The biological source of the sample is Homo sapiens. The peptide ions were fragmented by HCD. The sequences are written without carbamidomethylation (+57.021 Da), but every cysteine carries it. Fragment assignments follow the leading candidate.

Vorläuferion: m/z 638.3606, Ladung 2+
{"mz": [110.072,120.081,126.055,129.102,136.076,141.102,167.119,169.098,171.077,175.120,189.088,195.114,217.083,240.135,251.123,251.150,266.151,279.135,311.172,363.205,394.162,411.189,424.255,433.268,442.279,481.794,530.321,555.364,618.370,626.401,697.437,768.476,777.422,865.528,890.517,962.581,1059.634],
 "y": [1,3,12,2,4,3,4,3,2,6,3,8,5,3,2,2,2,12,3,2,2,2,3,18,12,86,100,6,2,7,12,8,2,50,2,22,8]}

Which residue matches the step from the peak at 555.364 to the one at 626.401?
The residue mass of alanine (A) is 71.037, which matches the gap of 71.037.

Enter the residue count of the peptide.
13 residues long.

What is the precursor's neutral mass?
Neutral mass: 1274.707 Da; formula: (m/z − 1.00728) × 2.

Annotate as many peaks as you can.
175.120  y1
442.279  y4
555.364  y5
626.401  y6
697.437  y7
768.476  y8
865.528  y9
433.268  y9++
962.581  y10
481.794  y10++
1059.634  y11
530.321  y11++
217.083  b2
411.189  b4
189.088  a2
141.102  int PA-CO
167.119  int PP-CO
169.098  int PA
195.114  int PP
240.135  int PAA
266.151  int PPA
311.172  int PAAA
363.205  int PPPA
424.255  int PAAAL

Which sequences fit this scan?
  SEPPPAAALPLGR - 0.99

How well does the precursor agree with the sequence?
A theoretical m/z of 638.3564 puts the error at +6.5 ppm.

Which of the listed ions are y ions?
y1, y4, y5, y6, y7, y8, y9, y10 and y11.